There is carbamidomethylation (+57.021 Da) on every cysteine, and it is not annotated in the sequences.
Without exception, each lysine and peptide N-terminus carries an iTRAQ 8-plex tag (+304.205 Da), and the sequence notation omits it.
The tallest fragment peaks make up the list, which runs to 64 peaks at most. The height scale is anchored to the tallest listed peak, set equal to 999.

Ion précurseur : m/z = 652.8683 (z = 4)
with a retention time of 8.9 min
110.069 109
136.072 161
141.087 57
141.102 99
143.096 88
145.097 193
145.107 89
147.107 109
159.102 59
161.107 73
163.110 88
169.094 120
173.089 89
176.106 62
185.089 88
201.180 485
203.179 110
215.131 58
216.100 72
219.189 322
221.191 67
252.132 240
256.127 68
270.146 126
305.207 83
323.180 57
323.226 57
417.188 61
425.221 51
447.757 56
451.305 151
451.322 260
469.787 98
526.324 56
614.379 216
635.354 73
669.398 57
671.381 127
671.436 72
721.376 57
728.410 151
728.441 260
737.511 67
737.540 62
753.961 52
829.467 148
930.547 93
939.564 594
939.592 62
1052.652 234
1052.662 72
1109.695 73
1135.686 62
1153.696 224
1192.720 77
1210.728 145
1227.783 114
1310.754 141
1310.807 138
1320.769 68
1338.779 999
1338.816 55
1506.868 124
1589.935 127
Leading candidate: KSDITGQPATATTGGYK - firm
Modifications: only the fixed ones; Mass error: -7.5 ppm; Intensity explained: 41%; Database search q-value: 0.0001; Measured neutral mass: 2607.444 Da; Order not fixed by the main ion series: S2-D3, P8-A9, T10-T12, T13-G15
Ion assignments: internal PAT-H2O = 252.132, internal PAT = 270.146, y1 = 451.322, y2 = 614.379, b1 = 737.511, y5 = 829.467, b3 = 939.564, b4 = 1052.652, b5-H2O = 1135.686, b5 = 1153.696, b6-H2O = 1192.720, b6 = 1210.728, b7-H2O = 1320.769, b7 = 1338.779, b9 = 1506.868

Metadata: Sample species: Arachis hypogaea. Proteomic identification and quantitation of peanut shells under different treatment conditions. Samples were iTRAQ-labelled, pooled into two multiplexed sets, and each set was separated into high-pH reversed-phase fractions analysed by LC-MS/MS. Sample conditions: run type: fraction series; material: shell; extract: high-pH reversed-phase peptide fraction; itraq channels: mixed treatment conditions. The digest was prepared with trypsin. The instrument was TripleTOF 5600.